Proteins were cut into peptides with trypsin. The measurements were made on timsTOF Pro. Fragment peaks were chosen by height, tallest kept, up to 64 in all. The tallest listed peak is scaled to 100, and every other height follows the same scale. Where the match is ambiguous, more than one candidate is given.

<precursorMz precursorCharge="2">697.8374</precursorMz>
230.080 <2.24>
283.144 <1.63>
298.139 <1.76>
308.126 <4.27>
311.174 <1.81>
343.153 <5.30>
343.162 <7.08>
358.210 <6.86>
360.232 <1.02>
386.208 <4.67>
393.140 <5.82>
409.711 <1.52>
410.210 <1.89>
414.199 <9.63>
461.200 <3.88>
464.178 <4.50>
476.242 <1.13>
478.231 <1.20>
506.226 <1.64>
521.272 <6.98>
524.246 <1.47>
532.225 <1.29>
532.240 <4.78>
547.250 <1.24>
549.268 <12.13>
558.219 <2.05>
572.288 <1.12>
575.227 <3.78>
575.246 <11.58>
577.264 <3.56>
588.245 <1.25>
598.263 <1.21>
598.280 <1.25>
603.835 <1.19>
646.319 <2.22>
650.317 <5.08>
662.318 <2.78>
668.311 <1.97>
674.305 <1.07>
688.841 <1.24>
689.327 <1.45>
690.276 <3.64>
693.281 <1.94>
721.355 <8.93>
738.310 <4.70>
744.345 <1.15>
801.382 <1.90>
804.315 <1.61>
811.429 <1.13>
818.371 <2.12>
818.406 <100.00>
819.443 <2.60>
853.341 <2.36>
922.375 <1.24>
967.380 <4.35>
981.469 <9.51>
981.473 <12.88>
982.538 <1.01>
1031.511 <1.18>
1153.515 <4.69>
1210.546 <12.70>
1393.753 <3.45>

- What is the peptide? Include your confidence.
  AIGD[Carbamidomethyl]YPAEYNPK
Reliability: good
Runners-up: n/a

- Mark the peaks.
  y3: 358.210
y4: 521.272
y5: 650.317
y6: 721.355
y7: 818.406
y7++: 409.711
y8: 981.469
y9: 1153.515
y10: 1210.546
y11++: 662.318
b4: 414.199
b5: 577.264
y7-NH3: 801.382
a4: 386.208
a5: 549.268
p-NH3++: 689.327
GD[Carbamidomethyl] internal: 230.080
PAE internal: 298.139
IGD[Carbamidomethyl] internal: 343.162
GD[Carbamidomethyl]Y internal: 393.140
IGD[Carbamidomethyl]Y internal: 506.226
PAEYN internal: 575.246

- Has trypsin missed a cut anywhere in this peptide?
  No site was missed.